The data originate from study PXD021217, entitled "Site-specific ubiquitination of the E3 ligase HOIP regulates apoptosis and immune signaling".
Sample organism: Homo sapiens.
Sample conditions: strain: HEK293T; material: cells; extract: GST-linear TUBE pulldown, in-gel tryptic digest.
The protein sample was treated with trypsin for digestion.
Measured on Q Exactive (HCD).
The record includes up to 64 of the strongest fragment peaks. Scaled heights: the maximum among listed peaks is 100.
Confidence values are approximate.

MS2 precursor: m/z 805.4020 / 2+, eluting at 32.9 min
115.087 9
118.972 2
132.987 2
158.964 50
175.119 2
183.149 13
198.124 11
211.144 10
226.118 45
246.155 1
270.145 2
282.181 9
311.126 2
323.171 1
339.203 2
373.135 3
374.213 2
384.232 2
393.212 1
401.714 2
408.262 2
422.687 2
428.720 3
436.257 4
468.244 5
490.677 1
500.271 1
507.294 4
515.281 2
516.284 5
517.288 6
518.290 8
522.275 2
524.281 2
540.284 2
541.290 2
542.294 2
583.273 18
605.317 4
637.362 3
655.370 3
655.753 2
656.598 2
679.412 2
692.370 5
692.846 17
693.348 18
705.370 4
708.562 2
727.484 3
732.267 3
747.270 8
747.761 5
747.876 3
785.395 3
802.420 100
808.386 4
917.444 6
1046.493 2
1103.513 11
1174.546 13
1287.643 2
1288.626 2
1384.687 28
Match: PQPLAGEDPPAYQAR (99%)
Modified residues: none
Theoretical neutral mass: 1608.7896 Da
Bond coverage: 11 of 14
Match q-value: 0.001
From protein: E3 ubiquitin-protein ligase RNF31 (RNF31, Q96EP0)
Species: Homo sapiens
Observed mass: 1608.789 Da
Residues whose order the peaks leave open: P1-Q2, P10-Y12
What each peak is:
175.119,y1
183.149,int(PL-CO)
198.124,a2
211.144,int(PL)
226.118,b2
246.155,y2
282.181,int(PLA)
323.171,b3
339.203,int(QPL)
373.135,int(AGED)
374.213,y3
401.714,y7++
408.262,a4
436.257,b4
468.244,int(PLAGE)
507.294,b5
583.273,int(PLAGED)
692.846,y13++
693.348,b7
705.370,y6
747.876,y14-H2O++
785.395,y7-NH3
802.420,y7
808.386,b8
917.444,y8
1046.493,y9
1103.513,y10
1174.546,y11
1287.643,y12
1384.687,y13